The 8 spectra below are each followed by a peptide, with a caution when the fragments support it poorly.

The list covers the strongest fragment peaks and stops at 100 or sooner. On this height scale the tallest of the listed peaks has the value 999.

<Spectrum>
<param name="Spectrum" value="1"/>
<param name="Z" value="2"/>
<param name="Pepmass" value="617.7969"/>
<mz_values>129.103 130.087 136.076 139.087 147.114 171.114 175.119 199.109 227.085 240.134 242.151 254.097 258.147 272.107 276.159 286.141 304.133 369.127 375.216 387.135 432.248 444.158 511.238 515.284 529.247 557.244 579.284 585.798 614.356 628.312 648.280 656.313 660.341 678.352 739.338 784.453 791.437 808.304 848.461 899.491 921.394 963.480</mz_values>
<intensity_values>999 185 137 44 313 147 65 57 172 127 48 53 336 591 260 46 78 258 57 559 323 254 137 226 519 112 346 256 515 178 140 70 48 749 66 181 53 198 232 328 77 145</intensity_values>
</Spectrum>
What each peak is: 147.114 y(1); 276.159 y(2); 432.248 y(4); 579.284 y(5); 678.352 y(6); 791.437 y(7); 848.461 y(8); 963.480 y(9); 272.107 b(2); 387.135 b(3); 444.158 b(4); 557.244 b(5); 656.313 b(6); 129.103 y(1)-H2O; 130.087 y(1)-NH3; 258.147 y(2)-H2O; 515.284 y(5)-CH4SO; 614.356 y(6)-CH4SO; 660.341 y(6)-H2O; 899.491 y(9)-CH4SO; 254.097 b(2)-H2O; 369.127 b(3)-H2O; 529.247 a(5); 628.312 a(6); 585.798 prec-CH4SO++; 171.114 int(GI); 286.141 int(DGI); 304.133 int(VM(+15.99)G)
Best candidate: C(+39.99)KDGIVM(+15.99)GVEK
Assignment confidence: 75%
Observed mass: 1233.579 Da

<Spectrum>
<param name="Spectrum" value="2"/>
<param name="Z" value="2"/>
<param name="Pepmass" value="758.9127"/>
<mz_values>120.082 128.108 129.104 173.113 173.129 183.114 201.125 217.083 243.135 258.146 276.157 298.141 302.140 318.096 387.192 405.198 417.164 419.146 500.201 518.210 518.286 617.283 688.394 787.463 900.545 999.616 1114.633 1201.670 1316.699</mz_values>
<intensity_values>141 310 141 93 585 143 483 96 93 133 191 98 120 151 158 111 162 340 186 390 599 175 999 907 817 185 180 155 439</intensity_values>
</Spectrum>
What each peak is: 276.157 y(2); 405.198 y(3); 518.286 y(4); 688.394 y(6); 787.463 y(7); 900.545 y(8); 999.616 y(9); 1114.633 y(10); 1201.670 y(11); 1316.699 y(12); 201.125 b(2); 518.210 b(5); 617.283 b(6); 129.104 y(1)-H2O; 258.146 y(2)-H2O; 387.192 y(3)-H2O; 183.114 b(2)-H2O; 298.141 b(3)-H2O; 500.201 b(5)-H2O; 173.129 a(2); 217.083 int(TD); 243.135 int(LE); 318.096 int(DSD); 417.164 int(DSDV); 419.146 int(TDSD)
Best candidate: VTDSDVIVGILEEK
Assignment confidence: 99%
PTMs: none
Share of listed intensity explained: 92%
Bonds covered: 10 of 13
Source protein: Glutathione S-transferase DHAR1, mitochondrial (DHAR1, Q9FWR4)
Observed mass: 1515.811 Da
Cleavage: one end was not made by the enzyme

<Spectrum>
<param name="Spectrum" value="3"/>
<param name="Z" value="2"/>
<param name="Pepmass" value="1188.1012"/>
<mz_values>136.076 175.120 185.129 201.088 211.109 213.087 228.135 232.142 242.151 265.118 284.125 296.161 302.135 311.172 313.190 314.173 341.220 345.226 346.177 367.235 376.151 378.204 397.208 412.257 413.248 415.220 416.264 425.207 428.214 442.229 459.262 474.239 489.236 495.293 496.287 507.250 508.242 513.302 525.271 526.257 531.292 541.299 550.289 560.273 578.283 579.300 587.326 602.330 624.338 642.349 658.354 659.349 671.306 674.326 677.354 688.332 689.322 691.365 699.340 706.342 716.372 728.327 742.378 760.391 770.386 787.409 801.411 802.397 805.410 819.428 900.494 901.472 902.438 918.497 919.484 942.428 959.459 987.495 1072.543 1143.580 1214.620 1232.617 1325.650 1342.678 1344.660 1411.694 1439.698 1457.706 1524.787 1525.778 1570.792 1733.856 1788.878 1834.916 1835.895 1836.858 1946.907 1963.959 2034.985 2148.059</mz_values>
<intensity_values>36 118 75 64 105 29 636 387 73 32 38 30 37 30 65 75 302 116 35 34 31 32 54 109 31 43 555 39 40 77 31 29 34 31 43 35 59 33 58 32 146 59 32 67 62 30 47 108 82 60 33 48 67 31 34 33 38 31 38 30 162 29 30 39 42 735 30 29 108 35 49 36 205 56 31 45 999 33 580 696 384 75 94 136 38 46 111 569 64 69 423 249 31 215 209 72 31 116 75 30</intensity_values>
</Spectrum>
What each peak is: 175.120 y(1); 232.142 y(2); 345.226 y(3); 416.264 y(4); 531.292 y(5); 602.330 y(6); 716.372 y(7); 787.409 y(8); 902.438 y(9); 959.459 y(10); 1072.543 y(11); 1143.580 y(12); 1214.620 y(13); 1342.678 y(14); 1457.706 y(15); 1570.792 y(16); 1733.856 y(17); 1834.916 y(18); 1963.959 y(19); 2034.985 y(20); 2148.059 y(21); 228.135 b(2); 341.220 b(3); 412.257 b(4); 541.299 b(5); 642.349 b(6); 805.410 b(7); 918.497 b(8); 1232.617 b(11); 699.340 y(7)-NH3; 770.386 y(8)-NH3; 942.428 y(10)-NH3; 1325.650 y(14)-NH3; 1439.698 y(15)-H2O; 1946.907 y(19)-NH3; 211.109 b(2)-NH3; 624.338 b(6)-H2O; 900.494 b(8)-H2O; 901.472 b(8)-NH3; 513.302 a(5); 185.129 int(LA); 201.088 int(AE); 242.151 int(QL); 265.118 int(TY); 284.125 int(AET-H2O); 296.161 int(LAE-H2O); 302.135 int(AET); 313.190 int(QLA); 314.173 int(LAE); 378.204 int(TYL); 415.220 int(LAET); 428.214 int(LS(+27.99)QA); 442.229 int(QLAE); 507.250 int(ETYL); 136.076 immonium Y
Best candidate: VQLAETYLS(+27.99)QAALGDANADAIGR
Assignment confidence: 90%
PTMs: formylation on S9
Share of listed intensity explained: 83%
Bonds covered: 21 of 22
Observed mass: 2374.188 Da

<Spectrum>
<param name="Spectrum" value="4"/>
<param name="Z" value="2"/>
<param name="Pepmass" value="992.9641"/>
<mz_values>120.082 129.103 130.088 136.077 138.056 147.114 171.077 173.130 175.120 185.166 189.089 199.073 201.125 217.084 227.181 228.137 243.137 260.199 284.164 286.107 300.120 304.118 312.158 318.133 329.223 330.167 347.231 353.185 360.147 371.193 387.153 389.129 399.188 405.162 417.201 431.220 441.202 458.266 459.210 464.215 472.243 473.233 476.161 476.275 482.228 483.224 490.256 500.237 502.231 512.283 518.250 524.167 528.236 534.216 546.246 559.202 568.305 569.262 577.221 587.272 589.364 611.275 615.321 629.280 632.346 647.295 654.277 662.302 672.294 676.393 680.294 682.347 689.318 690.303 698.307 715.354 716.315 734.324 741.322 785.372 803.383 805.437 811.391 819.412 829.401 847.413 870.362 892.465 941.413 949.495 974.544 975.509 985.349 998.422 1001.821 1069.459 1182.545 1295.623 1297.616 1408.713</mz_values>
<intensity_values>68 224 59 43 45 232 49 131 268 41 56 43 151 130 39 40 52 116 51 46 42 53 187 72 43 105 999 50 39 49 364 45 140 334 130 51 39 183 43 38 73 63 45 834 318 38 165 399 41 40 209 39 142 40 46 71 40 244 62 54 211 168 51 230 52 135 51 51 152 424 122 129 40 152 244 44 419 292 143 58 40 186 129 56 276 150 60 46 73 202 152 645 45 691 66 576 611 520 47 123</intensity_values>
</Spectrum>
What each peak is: 175.120 y(1); 741.322 y(7); 870.362 y(8); 998.422 y(10); 1069.459 y(11); 1182.545 y(12); 1295.623 y(13); 1408.713 y(14); 476.161 b(5); 690.303 b(7); 803.383 b(8); 559.202 b(6)-H2O; 672.294 b(7)-H2O; 785.372 b(8)-H2O; 662.302 a(7); 312.158 int(DTI-H2O); 330.167 int(DTI); 459.210 int(EDTI); 136.077 immonium Y
Best candidate: SSGEDTIILAGAEYGSGS(+27.99)SR
Assignment confidence: 30%
Competing matches: SSGEDTIILAGAEYGSGSS(+27.99)R (prob. 30%); SSGEDTIILAGAEYGS(+27.99)GSSR (prob. 25%)
The doubt is over which residue is modified.
Observed mass: 1983.914 Da

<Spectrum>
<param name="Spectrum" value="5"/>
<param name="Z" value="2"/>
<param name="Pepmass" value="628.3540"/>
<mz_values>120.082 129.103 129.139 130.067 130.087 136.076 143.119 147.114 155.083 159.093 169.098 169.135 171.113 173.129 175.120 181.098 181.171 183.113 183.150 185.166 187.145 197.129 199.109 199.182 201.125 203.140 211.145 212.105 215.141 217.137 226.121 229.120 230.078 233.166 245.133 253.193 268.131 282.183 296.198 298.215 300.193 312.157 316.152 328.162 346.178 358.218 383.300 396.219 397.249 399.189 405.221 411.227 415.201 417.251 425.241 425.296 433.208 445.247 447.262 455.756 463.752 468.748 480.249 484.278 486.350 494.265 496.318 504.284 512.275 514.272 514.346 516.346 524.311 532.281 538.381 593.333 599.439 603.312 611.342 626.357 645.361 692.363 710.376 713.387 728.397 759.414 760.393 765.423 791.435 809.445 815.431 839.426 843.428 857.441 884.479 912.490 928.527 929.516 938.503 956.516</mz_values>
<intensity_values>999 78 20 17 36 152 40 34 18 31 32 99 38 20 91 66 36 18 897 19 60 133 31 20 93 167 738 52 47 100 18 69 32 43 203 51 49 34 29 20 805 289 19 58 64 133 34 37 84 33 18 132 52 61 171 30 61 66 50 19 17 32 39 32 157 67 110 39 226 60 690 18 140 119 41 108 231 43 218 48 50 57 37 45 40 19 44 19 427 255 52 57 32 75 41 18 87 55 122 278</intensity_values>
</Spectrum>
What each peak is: 203.140 y(2); 300.193 y(3); 447.262 y(4); 645.361 y(6); 197.129 b(2); 296.198 b(3); 411.227 b(4); 524.311 b(5); 611.342 b(6); 809.445 b(8); 956.516 b(9); 282.183 y(3)-H2O; 593.333 b(6)-H2O; 791.435 b(8)-H2O; 938.503 b(9)-H2O; 169.135 a(2); 496.318 a(5); 312.157 int(PVD); 316.152 int(DIS); 346.178 int(PTF); 425.241 int(PVDI); 433.208 int(SPTF); 512.275 int(PVDIS); 120.082 immonium F
Best candidate: VPVDISPTFPLA
Assignment confidence: 99%
PTMs: none
Share of listed intensity explained: 45%
Bonds covered: 8 of 11
Observed mass: 1254.693 Da
Cleavage: one end was not made by the enzyme

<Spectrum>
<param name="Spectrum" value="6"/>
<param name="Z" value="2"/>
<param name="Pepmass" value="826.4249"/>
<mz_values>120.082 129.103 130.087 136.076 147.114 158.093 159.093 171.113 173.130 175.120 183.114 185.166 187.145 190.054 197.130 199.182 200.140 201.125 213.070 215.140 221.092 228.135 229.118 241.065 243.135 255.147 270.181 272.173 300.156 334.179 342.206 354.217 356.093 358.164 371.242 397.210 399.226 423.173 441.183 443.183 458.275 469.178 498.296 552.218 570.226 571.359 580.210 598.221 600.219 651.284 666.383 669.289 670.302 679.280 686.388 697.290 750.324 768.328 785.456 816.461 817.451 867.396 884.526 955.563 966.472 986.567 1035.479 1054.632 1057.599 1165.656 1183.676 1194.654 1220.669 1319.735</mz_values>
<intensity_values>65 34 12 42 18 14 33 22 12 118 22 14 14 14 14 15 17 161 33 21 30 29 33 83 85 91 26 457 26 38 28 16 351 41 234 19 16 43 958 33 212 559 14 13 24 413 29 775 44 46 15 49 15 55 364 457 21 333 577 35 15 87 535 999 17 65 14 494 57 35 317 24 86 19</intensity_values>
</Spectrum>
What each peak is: 175.120 y(1); 272.173 y(2); 371.242 y(3); 458.275 y(4); 571.359 y(5); 686.388 y(6); 785.456 y(7); 884.526 y(8); 955.563 y(9); 1054.632 y(10); 1183.676 y(11); 241.065 b(2); 356.093 b(3); 469.178 b(4); 598.221 b(5); 697.290 b(6); 768.328 b(7); 867.396 b(8); 966.472 b(9); 158.093 y(1)-NH3; 255.147 y(2)-NH3; 354.217 y(3)-NH3; 1165.656 y(11)-H2O; 580.210 b(5)-H2O; 679.280 b(6)-H2O; 750.324 b(7)-H2O; 213.070 a(2); 441.183 a(4); 570.226 a(5); 171.113 int(VA); 173.130 int(IS-CO); 183.114 int(IS-H2O); 197.130 int(VP); 201.125 int(IS); 215.140 int(IE-CO); 229.118 int(DI); 243.135 int(IE); 270.181 int(VAV); 300.156 int(EVA); 342.206 int(IEV); 358.164 int(DIE); 399.226 int(EVAV)
Best candidate: C(+39.99)PDIEVAVVDISVPR
Assignment confidence: 75%
Observed mass: 1650.835 Da

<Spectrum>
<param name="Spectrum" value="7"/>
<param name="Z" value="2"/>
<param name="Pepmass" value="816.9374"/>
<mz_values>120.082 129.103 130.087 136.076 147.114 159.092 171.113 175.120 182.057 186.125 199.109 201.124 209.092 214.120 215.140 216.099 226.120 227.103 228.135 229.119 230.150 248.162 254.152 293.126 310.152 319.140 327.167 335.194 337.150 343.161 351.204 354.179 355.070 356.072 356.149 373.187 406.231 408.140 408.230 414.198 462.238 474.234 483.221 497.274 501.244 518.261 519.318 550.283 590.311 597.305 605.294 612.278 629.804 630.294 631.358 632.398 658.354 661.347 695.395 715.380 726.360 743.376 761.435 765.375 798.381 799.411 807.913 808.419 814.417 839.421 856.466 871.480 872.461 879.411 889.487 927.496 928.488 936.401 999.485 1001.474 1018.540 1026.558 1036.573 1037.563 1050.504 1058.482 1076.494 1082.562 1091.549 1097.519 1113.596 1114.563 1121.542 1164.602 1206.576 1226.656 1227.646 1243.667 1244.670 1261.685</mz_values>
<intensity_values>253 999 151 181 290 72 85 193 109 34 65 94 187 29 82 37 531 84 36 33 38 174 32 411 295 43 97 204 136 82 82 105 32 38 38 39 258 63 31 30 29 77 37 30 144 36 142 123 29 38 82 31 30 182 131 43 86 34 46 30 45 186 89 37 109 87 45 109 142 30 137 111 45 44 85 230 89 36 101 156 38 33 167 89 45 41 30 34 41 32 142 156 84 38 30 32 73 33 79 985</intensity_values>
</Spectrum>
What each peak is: 147.114 y(1); 248.162 y(2); 335.194 y(3); 406.231 y(4); 519.318 y(5); 632.398 y(6); 761.435 y(7); 1036.573 y(9); 1261.685 y(11); 695.395 y(12)++; 597.305 b(5); 1001.474 b(8); 501.244 b(8)++; 1114.563 b(9); 1227.646 b(10); 129.103 y(1)-H2O; 130.087 y(1)-NH3; 230.150 y(2)-H2O; 871.480 y(8)-H2O; 1243.667 y(11)-H2O; 1244.670 y(11)-NH3; 354.179 b(3)-H2O; 726.360 b(6)-H2O; 1097.519 b(9)-NH3; 216.099 a(2); 808.419 prec-NH3++; 373.187 int(PQF); 518.261 int(FQEI); 630.294 int(PQFQE); 743.376 int(PQFQEI); 120.082 immonium F
Best candidate: (+27.99)-TNKPQFQEIIASTK
Assignment confidence: 80%
Competing matches: T(+27.99)NKPQFQEIIASTK (prob. 10%)
The doubt is over which residue is modified.
Source protein: ATP synthase subunit alpha, chloroplastic (atpA, P56757)
Observed mass: 1631.860 Da

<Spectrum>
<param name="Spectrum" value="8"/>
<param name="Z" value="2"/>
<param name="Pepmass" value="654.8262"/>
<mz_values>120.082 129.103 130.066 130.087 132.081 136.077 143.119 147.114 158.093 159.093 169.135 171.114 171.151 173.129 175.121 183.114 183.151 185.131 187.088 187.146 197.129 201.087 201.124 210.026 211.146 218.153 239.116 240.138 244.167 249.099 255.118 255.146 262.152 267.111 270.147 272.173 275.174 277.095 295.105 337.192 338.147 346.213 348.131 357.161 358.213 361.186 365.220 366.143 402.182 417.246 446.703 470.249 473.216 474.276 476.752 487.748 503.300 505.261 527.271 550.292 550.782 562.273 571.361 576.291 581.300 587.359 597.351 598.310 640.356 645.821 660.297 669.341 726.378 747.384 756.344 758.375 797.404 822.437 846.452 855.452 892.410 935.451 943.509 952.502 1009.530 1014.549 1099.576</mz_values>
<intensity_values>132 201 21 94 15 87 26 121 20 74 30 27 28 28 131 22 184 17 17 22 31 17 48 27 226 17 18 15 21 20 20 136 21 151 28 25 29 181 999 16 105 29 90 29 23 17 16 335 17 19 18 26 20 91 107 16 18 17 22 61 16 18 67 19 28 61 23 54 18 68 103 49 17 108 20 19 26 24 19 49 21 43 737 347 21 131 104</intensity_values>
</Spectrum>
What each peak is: 147.114 y(1); 218.153 y(2); 275.174 y(3); 346.213 y(4); 417.246 y(5); 474.276 y(6); 587.359 y(7); 747.384 y(8); 846.452 y(9); 943.509 y(10); 1014.549 y(11); 295.105 b(2); 366.143 b(3); 562.273 b(5); 892.410 b(8); 446.703 b(8)++; 129.103 y(1)-H2O; 130.087 y(1)-NH3; 201.124 y(2)-NH3; 277.095 b(2)-H2O; 348.131 b(3)-H2O; 473.216 b(9)-H2O++; 267.111 a(2); 338.147 a(3); 645.821 prec-H2O++; 143.119 int(LG-CO); 169.135 int(PV-CO); 171.114 int(LG); 197.129 int(PV); 357.161 int(PVC(+57.02)); 402.182 int(C(+57.02)LGA); 470.249 int(PVC(+57.02)L); 527.271 int(PVC(+57.02)LG); 598.310 int(PVC(+57.02)LGA)
Best candidate: (+27.99)-EHAPVC(+57.02)LGAAGAK
Assignment confidence: 85%
PTMs: formylation on the N-terminus and carbamidomethylation on C6
Share of listed intensity explained: 60%
Bonds covered: 11 of 12
Observed mass: 1307.638 Da

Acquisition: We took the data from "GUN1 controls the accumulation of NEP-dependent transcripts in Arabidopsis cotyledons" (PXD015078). Source organism: Arabidopsis thaliana. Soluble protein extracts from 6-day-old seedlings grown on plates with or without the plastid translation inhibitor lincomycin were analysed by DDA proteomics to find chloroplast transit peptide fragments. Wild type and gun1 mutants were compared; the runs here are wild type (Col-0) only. Protein cleavage by trypsin. These spectra were measured on Q Exactive.